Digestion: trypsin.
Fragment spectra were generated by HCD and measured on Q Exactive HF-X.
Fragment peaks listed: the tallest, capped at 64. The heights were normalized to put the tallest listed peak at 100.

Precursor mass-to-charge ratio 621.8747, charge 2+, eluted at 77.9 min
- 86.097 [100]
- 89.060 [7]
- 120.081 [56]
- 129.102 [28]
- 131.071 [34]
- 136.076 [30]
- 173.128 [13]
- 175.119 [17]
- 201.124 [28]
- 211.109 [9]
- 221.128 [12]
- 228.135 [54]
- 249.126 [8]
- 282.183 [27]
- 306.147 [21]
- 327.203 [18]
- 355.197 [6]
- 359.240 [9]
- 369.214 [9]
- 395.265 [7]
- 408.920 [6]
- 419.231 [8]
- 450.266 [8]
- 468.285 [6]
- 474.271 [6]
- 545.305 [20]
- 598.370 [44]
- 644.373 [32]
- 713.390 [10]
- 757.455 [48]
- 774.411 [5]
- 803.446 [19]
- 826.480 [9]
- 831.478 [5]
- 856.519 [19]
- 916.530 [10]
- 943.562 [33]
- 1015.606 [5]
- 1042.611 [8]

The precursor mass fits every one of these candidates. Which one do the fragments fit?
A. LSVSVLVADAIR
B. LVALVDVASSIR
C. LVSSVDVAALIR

Answer A: LSVSVLVADAIR.

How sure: 99%
Labelled peaks: 86.097 imm. L/I, 173.128 a2, 175.119 y1, 201.124 b2, 282.183 b3-H2O, 359.240 y3, 369.214 b4-H2O, 468.285 b5-H2O, 474.271 y4, 545.305 y5, 644.373 y6, 757.455 y7, 856.519 y8, 943.562 y9, 1042.611 y10